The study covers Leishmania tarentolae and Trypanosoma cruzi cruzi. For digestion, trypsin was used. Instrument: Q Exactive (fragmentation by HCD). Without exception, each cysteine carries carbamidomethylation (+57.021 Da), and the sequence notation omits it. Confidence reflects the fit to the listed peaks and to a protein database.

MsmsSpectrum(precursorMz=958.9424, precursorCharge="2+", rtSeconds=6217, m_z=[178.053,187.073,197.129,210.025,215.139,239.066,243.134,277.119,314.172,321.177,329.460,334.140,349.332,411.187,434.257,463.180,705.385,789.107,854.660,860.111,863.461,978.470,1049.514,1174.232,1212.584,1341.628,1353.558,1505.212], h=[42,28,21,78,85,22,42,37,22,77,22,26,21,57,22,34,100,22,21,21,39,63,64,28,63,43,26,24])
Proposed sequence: EIADFEYADGTPSSISSK
How sure: high
Mods: none
Precursor error: +0.8 ppm
Backbone bonds with an ion: 10 of 17
Protein: Uncharacterized protein (LtaPh_1301300, A0A640KC34)
Neutral mass: 1915.870 Da
What each peak is:
- 705.385: y7
- 215.139: a2
- 321.177: y3
- 1049.514: y11
- 1212.584: y12
- 978.470: y10
- 411.187: b4-H2O
- 1341.628: y13
- 243.134: b2
- 863.461: y9
- 277.119: internal FE
- 187.073: internal AD
- 334.140: internal ADF
- 434.257: y4
- 314.172: b3